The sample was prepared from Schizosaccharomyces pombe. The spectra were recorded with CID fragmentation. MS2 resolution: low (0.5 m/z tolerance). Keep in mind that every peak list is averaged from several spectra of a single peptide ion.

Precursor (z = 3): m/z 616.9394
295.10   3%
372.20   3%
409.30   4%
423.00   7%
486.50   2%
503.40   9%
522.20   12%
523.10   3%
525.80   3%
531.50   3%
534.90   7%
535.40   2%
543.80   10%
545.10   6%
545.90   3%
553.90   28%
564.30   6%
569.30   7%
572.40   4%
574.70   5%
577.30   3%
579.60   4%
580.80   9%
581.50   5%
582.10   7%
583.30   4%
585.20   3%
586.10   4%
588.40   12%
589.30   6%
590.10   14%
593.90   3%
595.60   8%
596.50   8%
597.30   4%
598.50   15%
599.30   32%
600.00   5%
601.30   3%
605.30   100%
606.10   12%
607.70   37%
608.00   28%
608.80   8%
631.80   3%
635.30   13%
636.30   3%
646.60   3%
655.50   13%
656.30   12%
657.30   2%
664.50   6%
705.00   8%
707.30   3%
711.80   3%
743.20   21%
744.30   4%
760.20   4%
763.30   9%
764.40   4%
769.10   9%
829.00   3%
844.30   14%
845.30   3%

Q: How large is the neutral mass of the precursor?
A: The neutral mass is 1847.796 Da, from (m/z − 1.00728) × 3.

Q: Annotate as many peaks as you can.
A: 607.70 = y10^2 | 553.90 = b9^2 | 743.20 = y6 | 844.30 = y7 | 635.30 = b5 | 588.40 = b10-18^2 | 522.20 = b4 | 543.80 = y9^2 | 503.40 = b8^2 | 763.30 = b6 | 705.00 = y12-18^2 | 744.30 = y6 iso1 | 845.30 = y7 iso1 | 523.10 = b4 iso1 | 636.30 = b5 iso1 | 295.10 = b2

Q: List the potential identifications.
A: {"M[Oxidation]FQVIQNQTSSC[Carbamidomethyl]SM[Oxidation]R": "confident, 99%"}

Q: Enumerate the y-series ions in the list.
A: y6, y7, y9 and y10.

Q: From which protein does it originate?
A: Small ribosomal subunit protein eS1B (rps102, O94438), residues 168 to 182.